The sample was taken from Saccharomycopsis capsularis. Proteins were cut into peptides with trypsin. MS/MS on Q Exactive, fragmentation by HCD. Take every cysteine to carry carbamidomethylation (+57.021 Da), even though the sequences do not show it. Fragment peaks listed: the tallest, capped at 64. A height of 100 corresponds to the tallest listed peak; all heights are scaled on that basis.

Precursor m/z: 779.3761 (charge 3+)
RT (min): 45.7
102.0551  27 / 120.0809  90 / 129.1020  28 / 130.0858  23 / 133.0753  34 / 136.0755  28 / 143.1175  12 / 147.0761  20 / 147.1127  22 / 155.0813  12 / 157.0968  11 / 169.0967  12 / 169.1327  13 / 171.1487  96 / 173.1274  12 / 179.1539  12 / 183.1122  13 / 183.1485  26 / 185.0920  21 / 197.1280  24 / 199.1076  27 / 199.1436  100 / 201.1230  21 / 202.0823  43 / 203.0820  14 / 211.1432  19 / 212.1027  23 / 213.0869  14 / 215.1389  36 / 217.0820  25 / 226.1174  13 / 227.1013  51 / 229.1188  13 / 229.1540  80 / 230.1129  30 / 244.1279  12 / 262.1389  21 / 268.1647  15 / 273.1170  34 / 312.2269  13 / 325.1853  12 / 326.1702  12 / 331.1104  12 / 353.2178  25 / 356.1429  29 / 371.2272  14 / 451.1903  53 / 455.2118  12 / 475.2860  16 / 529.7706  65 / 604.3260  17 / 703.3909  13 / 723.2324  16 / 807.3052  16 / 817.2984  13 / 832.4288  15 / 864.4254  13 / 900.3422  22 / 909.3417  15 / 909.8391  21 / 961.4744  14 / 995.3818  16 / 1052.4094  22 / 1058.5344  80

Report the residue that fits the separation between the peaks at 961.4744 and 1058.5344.
Here the gap is 97.0600, a match for proline (P) with its residue mass of 97.0528.

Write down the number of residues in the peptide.
It has 21 residues.

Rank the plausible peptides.
SNAAETDFSEILPEEVETQVK - very high, 99%

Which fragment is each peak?
147.11: y1
475.29: y4
604.33: y5
703.39: y6
832.43: y7
961.47: y8
1058.53: y9
529.77: y9++
202.08: b2
273.12: b3
1052.41: b10
129.10: y1-H2O
130.09: y1-NH3
229.15: y2-NH3
356.14: internal PEE
455.21: internal PEEV
102.06: E immonium
120.08: F immonium

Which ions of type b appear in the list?
b2, b3 and b10.

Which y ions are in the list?
y1, y4, y5, y6, y7, y8 and y9.